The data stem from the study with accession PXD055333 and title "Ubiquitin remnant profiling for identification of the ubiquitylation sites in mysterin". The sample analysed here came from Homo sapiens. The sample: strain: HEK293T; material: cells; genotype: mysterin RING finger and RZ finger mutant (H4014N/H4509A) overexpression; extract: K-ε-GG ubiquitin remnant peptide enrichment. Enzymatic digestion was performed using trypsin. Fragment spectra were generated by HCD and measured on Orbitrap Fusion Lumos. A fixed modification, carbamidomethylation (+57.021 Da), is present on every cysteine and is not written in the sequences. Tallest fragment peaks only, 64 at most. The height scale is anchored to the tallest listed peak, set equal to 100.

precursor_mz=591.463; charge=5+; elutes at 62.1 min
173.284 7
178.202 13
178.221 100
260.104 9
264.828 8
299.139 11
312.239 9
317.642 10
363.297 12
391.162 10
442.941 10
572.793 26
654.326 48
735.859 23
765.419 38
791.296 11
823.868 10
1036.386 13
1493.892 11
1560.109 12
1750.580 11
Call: VCYYYDGDIGNYYYGQGHPMKPHR (0.90)
Chemical formula: C134H181N35O38S2; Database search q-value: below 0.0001; From protein: Histone deacetylase 2 (HDAC2, Q92769); Protein positions: 12-35; Precursor neutral mass: 2952.279 Da; Order not shown by the fragments: V1-C2, Y3-D8, I9-Y12, G15-H18, P19-R24
Ions assigned: 260.10 b2 | 572.79 y10^2+ | 654.33 y11^2+ | 735.86 y12^2+ | 765.42 y6 | 1036.39 b8